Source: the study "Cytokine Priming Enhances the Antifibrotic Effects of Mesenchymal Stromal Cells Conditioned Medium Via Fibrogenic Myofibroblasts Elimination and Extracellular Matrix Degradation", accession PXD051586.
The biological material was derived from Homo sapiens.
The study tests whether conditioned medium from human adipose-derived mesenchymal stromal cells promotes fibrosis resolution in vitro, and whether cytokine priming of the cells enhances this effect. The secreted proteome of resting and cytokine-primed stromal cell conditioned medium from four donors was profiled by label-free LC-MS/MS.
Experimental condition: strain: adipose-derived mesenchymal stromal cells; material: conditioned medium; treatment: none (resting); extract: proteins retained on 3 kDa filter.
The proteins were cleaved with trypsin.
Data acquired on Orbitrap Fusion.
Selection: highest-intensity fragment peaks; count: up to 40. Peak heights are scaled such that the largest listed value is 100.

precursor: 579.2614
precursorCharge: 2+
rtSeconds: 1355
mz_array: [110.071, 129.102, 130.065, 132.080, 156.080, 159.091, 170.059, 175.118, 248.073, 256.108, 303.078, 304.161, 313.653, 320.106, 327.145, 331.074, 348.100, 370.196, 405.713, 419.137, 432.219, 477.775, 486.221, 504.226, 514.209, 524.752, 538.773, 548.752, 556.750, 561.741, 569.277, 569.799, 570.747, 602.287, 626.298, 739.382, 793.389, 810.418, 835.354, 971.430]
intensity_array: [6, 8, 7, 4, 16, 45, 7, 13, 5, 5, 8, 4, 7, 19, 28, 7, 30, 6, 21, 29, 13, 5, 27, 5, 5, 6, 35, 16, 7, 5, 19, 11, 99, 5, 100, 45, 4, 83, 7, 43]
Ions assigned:
* 110.071 = imm H
* 159.091 = imm W
* 175.118 = y1
* 304.161 = y2
* 313.653 = y5++
* 320.106 = a2
* 348.100 = b2
* 370.196 = y6++
* 405.713 = y7++
* 419.137 = b3
* 432.219 = y3
* 486.221 = y8++
* 514.209 = b4-H2O
* 569.277 = y4
* 570.747 = prec-NH3++
* 626.298 = y5
* 739.382 = y6
* 793.389 = y7-NH3
* 810.418 = y7
* 971.430 = y8
Ranked matches:
1. WC(+58.01)AIGHQER (near certain, 99%)
Modified residues: carboxymethylation on C2
Formula: C49H72N16O15S
Backbone bonds with an ion: 8 of 8
Source protein: Serotransferrin (TF, Q29443)
Position in protein: 366-374
Species: Bos taurus
Observed mass: 1156.508 Da
Stretches of unproven order: none